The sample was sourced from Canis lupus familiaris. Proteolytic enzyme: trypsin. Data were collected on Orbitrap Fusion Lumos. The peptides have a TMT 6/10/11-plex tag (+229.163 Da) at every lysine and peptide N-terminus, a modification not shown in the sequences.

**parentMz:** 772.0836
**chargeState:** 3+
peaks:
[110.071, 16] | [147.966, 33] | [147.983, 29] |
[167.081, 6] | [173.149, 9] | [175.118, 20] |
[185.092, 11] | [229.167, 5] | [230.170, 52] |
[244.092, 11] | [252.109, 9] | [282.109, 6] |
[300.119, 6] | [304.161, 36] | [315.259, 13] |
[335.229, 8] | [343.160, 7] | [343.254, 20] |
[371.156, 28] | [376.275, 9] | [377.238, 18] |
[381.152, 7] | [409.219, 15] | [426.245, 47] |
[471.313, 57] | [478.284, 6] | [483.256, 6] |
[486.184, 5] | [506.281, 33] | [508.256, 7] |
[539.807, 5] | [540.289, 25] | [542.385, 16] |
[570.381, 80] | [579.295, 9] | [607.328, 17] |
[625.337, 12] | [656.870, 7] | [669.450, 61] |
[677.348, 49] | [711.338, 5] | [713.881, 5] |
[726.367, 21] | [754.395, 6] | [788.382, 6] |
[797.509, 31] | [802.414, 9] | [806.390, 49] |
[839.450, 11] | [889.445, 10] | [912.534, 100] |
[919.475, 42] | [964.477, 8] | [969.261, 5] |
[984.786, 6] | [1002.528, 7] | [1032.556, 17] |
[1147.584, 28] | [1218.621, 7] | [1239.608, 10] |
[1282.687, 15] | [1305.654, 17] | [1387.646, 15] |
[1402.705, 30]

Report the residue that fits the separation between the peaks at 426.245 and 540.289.
Subtraction gives 114.044, which matches the residue mass of asparagine (N) (114.043).

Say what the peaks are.
H immonium at 110.071, PS-H2O internal at 167.081, y1 at 175.118, PS internal at 185.092, whole tag at 230.170, QD internal at 244.092, HN internal at 252.109, DPS-H2O internal at 282.109, DPS internal at 300.119, a1 at 315.259, VQD internal at 343.160, b1 at 343.254, DPSA internal at 371.156, EHN internal at 381.152, y4-NH3 at 409.219, y4 at 426.245, b2 at 471.313, y5 at 540.289, a3 at 542.385, b3 at 570.381, b4 at 669.450, y6 at 677.348, y7-H2O at 788.382, b5 at 797.509, y7 at 806.390, b6 at 912.534, y8 at 919.475, y9 at 1032.556, y10 at 1147.584, y11 at 1218.621, b10 at 1282.687, y12 at 1305.654, y13 at 1402.705

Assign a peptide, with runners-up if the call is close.
IQVVQDPSADLLEHNPGPR
Estimated confidence: 0.99